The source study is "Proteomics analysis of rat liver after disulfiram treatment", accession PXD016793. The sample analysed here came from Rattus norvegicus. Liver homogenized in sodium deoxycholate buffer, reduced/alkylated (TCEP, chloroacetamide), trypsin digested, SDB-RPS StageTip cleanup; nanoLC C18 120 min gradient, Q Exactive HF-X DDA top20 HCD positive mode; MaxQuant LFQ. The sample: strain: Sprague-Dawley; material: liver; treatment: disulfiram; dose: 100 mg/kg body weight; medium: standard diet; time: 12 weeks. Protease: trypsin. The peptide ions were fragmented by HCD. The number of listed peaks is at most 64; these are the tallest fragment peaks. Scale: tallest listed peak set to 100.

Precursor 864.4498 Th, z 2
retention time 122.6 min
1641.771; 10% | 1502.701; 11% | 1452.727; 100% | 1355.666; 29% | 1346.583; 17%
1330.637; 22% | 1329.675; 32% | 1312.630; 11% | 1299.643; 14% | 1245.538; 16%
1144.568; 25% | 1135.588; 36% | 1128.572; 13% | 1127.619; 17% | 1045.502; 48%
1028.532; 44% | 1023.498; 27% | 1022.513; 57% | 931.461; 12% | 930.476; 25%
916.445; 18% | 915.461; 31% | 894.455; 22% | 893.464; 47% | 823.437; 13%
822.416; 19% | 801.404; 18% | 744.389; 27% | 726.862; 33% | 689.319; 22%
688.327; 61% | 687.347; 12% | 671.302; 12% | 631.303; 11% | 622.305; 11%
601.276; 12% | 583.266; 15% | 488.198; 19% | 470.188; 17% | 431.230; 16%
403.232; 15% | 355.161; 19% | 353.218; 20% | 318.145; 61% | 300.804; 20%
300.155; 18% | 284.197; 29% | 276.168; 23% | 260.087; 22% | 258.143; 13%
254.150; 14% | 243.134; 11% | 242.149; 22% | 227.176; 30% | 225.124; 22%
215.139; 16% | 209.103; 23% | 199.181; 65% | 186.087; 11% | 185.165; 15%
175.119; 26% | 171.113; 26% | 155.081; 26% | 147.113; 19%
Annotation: 175.119 y1 +R | 622.305 y4 +NWF | 822.416 y6 +TV | 893.464 y7 +A | 1022.513 y8 +E | 1135.588 y9 +L | 1355.666 y11 +GY | 1452.727 y12 +P | 726.862 y12^2 | 276.168 b2 +FK | 318.145 internal PGY | 431.230 internal PGYL | 631.303 internal PGYLEA
Best match: FKPGYLEATVNWFR [very high]
Modifications: none; Elemental formula: C84H118N20O20; Explained intensity: 30%; Precursor neutral mass: 1726.885 Da